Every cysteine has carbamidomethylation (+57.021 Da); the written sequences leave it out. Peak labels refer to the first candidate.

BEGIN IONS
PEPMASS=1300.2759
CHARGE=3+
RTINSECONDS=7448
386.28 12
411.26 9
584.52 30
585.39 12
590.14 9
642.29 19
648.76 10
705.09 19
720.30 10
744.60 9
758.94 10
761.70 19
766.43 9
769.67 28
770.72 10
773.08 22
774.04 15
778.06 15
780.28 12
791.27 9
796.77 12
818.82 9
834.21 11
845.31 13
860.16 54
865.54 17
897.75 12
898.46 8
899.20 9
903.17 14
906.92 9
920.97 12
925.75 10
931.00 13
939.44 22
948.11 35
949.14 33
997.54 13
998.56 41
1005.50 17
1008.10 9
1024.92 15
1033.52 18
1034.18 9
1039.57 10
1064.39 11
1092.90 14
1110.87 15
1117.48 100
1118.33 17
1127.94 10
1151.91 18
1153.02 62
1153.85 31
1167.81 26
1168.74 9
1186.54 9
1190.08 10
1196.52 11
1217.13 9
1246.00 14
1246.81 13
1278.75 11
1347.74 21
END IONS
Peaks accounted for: 386.28 y3+ +PNR, 1167.81 y10+, 584.52 y10++, 818.82 y14++, 897.75 y16++ +SA, 948.11 y17++ +T, 1033.52 y19++ +AV, 1117.48 y21++ +PA, 1153.02 y22++ +A, 898.46 y26+++, 1005.50 b10+, 1196.52 b25++, 411.26 b4-H2O+, 642.29 b7-H2O+, 1246.00 y24++ or b26++, 1168.74 y10+ M+1
Shortlist:
1. [-17.0265]-QDDSGSSSEESDSDGEAPAAVTSAQVIKPPLIFVDPNR, 0.90
PTMs: cyclisation to pyroglutamate on the N-terminus
Molecular formula: C164H256N44O66
Bonds covered: 11 of 37
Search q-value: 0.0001
From protein: Treacle protein (TCOF1, Q13428)
Protein positions: 929-966
Species: Homo sapiens

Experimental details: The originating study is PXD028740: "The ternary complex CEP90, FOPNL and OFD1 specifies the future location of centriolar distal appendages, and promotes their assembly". This one is from Homo sapiens. The sample: strain: HEK293 Flp-In T-REx; material: centrosome-nucleus complexes; extract: streptavidin pull-down (BioID). The proteins were cleaved with trypsin. Mass spectrometer: Orbitrap Fusion. Fragmentation method: CID. MS2 resolution: low (0.5 m/z tolerance).